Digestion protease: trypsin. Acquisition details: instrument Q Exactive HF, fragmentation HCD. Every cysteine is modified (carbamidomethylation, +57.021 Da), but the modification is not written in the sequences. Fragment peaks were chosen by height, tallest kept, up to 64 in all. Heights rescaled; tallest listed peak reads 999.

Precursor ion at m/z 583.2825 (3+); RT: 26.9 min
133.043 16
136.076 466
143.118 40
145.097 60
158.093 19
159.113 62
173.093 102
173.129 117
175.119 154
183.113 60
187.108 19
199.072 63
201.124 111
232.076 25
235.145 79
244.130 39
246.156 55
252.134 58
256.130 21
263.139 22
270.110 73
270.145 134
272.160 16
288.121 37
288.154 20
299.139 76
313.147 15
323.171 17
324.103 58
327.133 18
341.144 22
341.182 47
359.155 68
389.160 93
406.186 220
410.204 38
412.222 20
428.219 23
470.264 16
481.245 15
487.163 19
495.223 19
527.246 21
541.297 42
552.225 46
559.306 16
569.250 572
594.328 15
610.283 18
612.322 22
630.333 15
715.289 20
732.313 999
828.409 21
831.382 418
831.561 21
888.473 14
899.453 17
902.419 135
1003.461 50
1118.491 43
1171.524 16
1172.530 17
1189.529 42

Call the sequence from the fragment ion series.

The precursor is at m/z 583.2825, its charge is 3+, and its neutral mass is 1746.826 Da.

In the y series, reading runs from the C-terminus and begins at water plus a proton (19.018):
y1 175.119: +156.101 = R
y2 246.156: +71.037 = A
y3 406.186: +160.030 = C(+57.02)
y4 569.250: +163.064 = Y
y5 732.313: +163.063 = Y
y6 831.382: +99.069 = V
y7 902.419: +71.037 = A
y8 1003.461: +101.042 = T
y9 1118.491: +115.030 = D
y10 1189.529: +71.038 = A
Subtract the last y ion from the whole peptide (MH+): 558.30 = a stretch that the mass alone does not identify

b series, read from the N-terminus, beginning at a proton (1.007):
b2 201.124: +200.117 = a gap consistent with L/I + S, or T + V
b3 288.154: +87.030 = S
b? 559.306: +271.152 = a stretch that the mass alone does not identify

So far the sequence reads {200.117}S{271.152}ADTAVYYCAR, with masses in place of the unread parts.

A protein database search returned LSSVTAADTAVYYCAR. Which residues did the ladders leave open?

200.117 = LS (calculated 200.116)
271.152 = VTA (calculated 271.153)
The whole peptide comes to 1746.825 Da, against 1746.826 measured.

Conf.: 99%
Annotated peaks: 732.31 [y(5)], 569.25 [y(4)], 136.08 [imm. Y], 831.38 [y(6)], 406.19 [y(3)], 175.12 [y(1)], 902.42 [y(7)], 270.15 [b(3)-H2O], 173.13 [a(2)], 201.12 [b(2)], 173.09 [int(TA)], 389.16 [y(3)-NH3], 235.15 [int(VY-CO)], 299.14 [int(YY-CO)], 270.11 [int(ADT-H2O)], 359.16 [int(TAAD)], 159.11 [int(SV-CO)], 145.10 [int(TA-CO)], 183.11 [b(2)-H2O], 324.10 [int(YC)], 246.16 [y(2)], 1003.46 [y(8)], 552.23 [y(4)-NH3], 1118.49 [y(9)], 1189.53 [y(10)], 541.30 [b(6)-H2O], 244.13 [int(TAA)], 288.12 [int(ADT)], 232.08 [int(CA)], 263.14 [int(VY)], 828.41 [b(9)-H2O], 715.29 [y(5)-NH3], 288.15 [b(3)], 487.16 [int(YYC)], 158.09 [y(1)-NH3], 187.11 [int(SV)], 327.13 [int(YY)], 899.45 [b(10)-H2O], 1172.53 [y(10)-H2O 13C], 133.04 [imm. C(cam)], 470.26 [b(5)-H2O], 559.31 [b(6)], 272.16 [int(VTA)], 1171.52 [y(10)-H2O]